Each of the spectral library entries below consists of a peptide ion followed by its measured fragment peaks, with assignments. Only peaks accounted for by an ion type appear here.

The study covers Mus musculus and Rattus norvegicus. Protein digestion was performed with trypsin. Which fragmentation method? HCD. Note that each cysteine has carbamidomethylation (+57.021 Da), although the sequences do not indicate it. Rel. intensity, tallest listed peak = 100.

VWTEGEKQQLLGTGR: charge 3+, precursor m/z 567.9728
(101.072;11.8) (immonium Q)
(159.092;48.4) (immonium W)
(175.120;27.9) (y(1))
(203.103;15.2) (internal-TE-CO)
(231.098;17.7) (internal-TE)
(232.141;12.7) (y(2))
(258.162;69.3) (a(2))
(286.156;53.9) (b(2))
(288.121;13.2) (internal-TEG)
(390.211;100.0) (y(4))
(417.163;11.4) (internal-TEGE)
(500.800;19.5) (y(9) 2+)
(503.296;79.2) (y(5))
(593.830;24.3) (y(11) 2+)
(594.336;33.4) (y(11) 2+ isotope)
(616.383;42.7) (y(6))
(649.850;11.1) (y(12)-NH3 2+)
(658.351;11.6) (y(12) 2+)
(699.868;16.1) (y(13)-H2O 2+)
(708.877;73.1) (y(13) 2+)
(744.434;42.8) (y(7))
(855.467;17.1) (y(8)-NH3)
(872.497;47.9) (y(8))
(1000.586;17.1) (y(9))
(1186.661;12.4) (y(11))
Assignment confidence: almost certain, 99%